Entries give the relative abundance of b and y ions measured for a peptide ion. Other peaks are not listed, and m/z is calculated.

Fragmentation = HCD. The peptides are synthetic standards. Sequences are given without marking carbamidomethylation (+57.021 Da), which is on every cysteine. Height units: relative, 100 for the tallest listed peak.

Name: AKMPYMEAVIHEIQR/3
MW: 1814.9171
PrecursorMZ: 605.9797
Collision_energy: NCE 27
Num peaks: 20
175.119 6 y1
200.139 23 b2
303.178 1 y2
331.180 20 b3
341.685 4 y5 2+
416.262 2 y3
483.280 2 y8 2+
545.304 7 y4
613.322 6 y10 2+
682.363 13 y5
694.853 9 y11 2+
743.380 100 y12 2+
795.447 10 y6
808.900 46 y13 2+
894.516 3 y7
922.416 1 b8
965.553 6 y8
1021.485 2 b9
1094.595 4 y9
1225.636 3 y10

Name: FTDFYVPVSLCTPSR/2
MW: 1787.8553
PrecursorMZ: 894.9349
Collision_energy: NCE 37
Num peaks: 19
175.119 5 y1
249.123 8 b2
262.151 1 y2
359.204 9 y3
364.150 35 b3
460.251 4 y4
508.763 1 y9 2+
511.219 3 b4
620.282 4 y5
674.282 2 b5
733.366 4 y6
820.398 9 y7
821.401 2 y14 2+
919.467 3 y8
1016.519 100 y9
1115.588 15 y10
1278.651 7 y11
1425.719 2 y12
1540.746 1 y13

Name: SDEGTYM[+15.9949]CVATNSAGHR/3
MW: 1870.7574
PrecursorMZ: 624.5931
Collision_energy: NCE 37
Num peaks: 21
175.119 30 y1
203.066 58 b2
312.178 7 y2
332.109 5 b3
369.199 23 y3
371.683 2 y7 2+
389.130 2 b4
407.202 2 y8 2+
440.236 21 y4
490.178 2 b5
527.268 33 y5
536.751 3 y10 2+
610.269 5 y11 2+
641.311 34 y6
653.241 4 b6
742.359 58 y7
800.277 3 b7
813.396 100 y8
912.465 26 y9
1072.495 33 y10
1219.531 4 y11

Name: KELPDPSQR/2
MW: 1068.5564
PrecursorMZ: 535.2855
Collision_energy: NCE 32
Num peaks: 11
175.119 8 y1
258.145 10 b2
350.175 8 y6 2+
371.229 32 b3
406.717 10 y7 2+
487.262 100 y4
583.309 19 b5
602.289 5 y5
699.342 65 y6
812.426 28 y7
941.469 19 y8

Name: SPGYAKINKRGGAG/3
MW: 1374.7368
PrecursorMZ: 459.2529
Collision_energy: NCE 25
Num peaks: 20
185.092 12 b2
242.114 3 b3
273.161 1 y6 2+
330.183 1 y7 2+
386.725 2 y8 2+
405.177 1 b4
416.222 1 b8 2+
417.220 1 y5
450.772 3 y9 2+
476.214 1 b5
486.291 13 y10 2+
545.315 1 y6
567.823 11 y11 2+
596.333 100 y12 2+
604.309 1 b6
644.860 14 y13 2+
650.860 1 b13 2+
659.358 2 y7
772.442 2 y8
900.537 1 y9

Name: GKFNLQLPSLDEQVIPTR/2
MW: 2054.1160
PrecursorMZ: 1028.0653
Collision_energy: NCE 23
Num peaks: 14
373.219 33 y3
486.303 7 y4
560.319 9 b5
688.378 12 b6
801.462 56 b7
842.473 8 y7
1098.631 5 b10
1157.616 4 y10
1213.658 9 b11
1254.669 100 y11
1367.753 26 y12
1495.812 19 y13
1569.827 6 b14
1682.911 23 b15

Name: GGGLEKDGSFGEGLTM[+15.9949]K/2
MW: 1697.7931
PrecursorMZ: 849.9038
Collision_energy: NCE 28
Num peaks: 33
147.113 18 y1
172.072 4 b3
285.156 32 b4
294.148 55 y2
395.196 69 y3
414.198 48 b5
542.293 17 b6
565.301 62 y5
596.267 8 b13 2+
643.308 56 y12 2+
657.320 86 b7
694.344 28 y6
703.333 13 b15 2+
707.830 35 y13 2+
714.342 18 b8
751.365 44 y7
764.372 5 y14 2+
776.851 6 b16 2+
792.882 34 y15 2+
801.374 22 b9
821.393 16 y16 2+
898.434 29 y8
948.442 32 b10
985.466 13 y9
1005.464 5 b11
1042.487 72 y10
1134.506 43 b12
1157.514 100 y11
1191.528 19 b13
1285.609 40 y12
1304.612 37 b14
1405.659 26 b15
1414.652 17 y13

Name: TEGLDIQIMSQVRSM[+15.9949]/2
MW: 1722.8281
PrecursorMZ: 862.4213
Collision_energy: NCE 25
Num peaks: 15
166.053 58 y1
231.098 46 b2
253.085 27 y2
288.119 68 b3
401.203 26 b4
409.186 65 y3
508.255 39 y4
516.230 73 b5
629.314 34 b6
636.313 24 y5
723.345 68 y6
757.373 28 b7
854.386 100 y7
967.470 31 y8
1095.529 23 y9